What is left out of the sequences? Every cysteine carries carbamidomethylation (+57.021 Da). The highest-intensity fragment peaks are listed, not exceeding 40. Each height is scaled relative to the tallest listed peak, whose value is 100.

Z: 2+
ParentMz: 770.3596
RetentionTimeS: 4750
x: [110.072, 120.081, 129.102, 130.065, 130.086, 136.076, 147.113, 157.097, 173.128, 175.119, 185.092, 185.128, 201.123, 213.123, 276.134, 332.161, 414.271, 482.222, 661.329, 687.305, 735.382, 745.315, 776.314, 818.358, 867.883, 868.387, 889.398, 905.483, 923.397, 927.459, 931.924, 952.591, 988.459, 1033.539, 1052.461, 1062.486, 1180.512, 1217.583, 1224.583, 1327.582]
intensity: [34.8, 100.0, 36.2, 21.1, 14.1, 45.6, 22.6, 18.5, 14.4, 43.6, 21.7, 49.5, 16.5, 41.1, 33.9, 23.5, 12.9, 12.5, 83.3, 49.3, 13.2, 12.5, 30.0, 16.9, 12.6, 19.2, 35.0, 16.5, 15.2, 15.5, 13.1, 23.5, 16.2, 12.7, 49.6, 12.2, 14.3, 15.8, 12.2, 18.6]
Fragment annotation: [(175.12, "y1 +R"), (776.31, "y6"), (889.40, "y7 +I"), (1052.46, "y8 +Y"), (1180.51, "y9 +Q"), (1327.58, "y10 +F"), (213.12, "b2 +(+42.01)-AV"), (185.13, "a2"), (120.08, "F immonium"), (136.08, "Y immonium")]
Candidates:
- (+42.01)-AVFQYIDENQDR (favoured)
Observed mass: 1538.705 Da

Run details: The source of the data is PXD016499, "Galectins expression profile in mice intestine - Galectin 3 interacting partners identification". Sample source (organism): Mus musculus. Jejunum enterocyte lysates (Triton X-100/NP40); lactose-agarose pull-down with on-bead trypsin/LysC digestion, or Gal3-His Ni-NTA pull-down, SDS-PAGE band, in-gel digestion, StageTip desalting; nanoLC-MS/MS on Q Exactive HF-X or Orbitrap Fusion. Sample conditions: strain: C57BL/6; material: jejunum enterocytes. Proteolytic enzyme: trypsin. Fragmentation mode: HCD.